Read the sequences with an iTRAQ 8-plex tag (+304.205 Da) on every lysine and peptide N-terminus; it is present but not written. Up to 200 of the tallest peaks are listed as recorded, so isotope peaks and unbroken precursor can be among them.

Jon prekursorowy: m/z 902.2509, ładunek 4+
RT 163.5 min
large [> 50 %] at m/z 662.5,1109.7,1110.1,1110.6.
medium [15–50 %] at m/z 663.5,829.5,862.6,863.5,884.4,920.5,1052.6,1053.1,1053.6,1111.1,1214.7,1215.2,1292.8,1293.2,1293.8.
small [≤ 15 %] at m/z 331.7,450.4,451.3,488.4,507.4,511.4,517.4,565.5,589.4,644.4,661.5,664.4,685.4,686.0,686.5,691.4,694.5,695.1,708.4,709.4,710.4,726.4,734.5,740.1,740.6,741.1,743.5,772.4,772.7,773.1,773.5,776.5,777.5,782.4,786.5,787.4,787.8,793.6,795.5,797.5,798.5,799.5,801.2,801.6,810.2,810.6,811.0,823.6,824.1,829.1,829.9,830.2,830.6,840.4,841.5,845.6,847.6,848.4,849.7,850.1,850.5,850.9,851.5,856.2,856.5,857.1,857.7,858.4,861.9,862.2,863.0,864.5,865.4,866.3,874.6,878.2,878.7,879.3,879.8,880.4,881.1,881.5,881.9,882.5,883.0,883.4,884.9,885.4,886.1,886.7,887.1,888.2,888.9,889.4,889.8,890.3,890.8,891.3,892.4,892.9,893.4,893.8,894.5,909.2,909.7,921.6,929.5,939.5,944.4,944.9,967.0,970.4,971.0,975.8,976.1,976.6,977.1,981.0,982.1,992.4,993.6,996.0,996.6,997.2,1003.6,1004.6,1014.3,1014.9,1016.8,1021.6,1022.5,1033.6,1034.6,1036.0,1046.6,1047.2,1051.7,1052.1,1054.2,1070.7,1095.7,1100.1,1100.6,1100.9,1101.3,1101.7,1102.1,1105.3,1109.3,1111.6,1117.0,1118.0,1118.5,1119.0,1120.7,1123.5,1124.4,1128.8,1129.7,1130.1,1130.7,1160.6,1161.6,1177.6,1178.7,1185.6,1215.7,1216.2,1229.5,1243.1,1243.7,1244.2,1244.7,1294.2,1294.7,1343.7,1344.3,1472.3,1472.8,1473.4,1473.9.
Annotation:
* 451.3 = y1
* 565.5 = y2
* 662.5 = y3
* 776.5 = y4
* 920.5 = y6
* 1021.6 = y7
* 1120.7 = y8
* 1177.6 = y9
* 507.4 = b2
* 734.5 = b4
* 847.6 = b5
* 1033.6 = b6
* 1052.6 = b16++
* 1109.7 = b17++
* 1214.7 = b19++
* 1243.1 = b20++
* 1292.8 = b21++
* 829.5 = b5-H2O
* 663.5 = y3 13C
* 777.5 = y4 13C
* 848.4 = b5 13C
* 921.6 = y6 13C
* 1022.5 = y7 13C
* 1034.6 = b6 13C
* 1178.7 = y9 13C
Likeliest peptide: MALNLWPVPHGLEDLLNPIGVTGSNPNK selected as M+1, probability 50% or MALNLWPVPHGLEDLLN(+0.98)PIGVTGSNPNK, probability 30%
A deamidated peptide is hard to tell from a heavier isotope of the unmodified one.
Measured neutral mass: 3604.974 Da (M+1 peak)

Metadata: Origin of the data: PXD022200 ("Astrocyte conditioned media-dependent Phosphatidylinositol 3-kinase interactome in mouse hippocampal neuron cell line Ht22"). The biological material was derived from Mus musculus. Sample conditions: strain: Ht22; material: cells; extract: PI3K p85 immunoprecipitate; mixed channels: astrocyte conditioned media x3, cell-free media x3, blocking-peptide negative control. The sample was digested using trypsin. Recorded with CID fragmentation (instrument: Orbitrap Fusion). The fragment scans are low resolution (about ±0.5 m/z).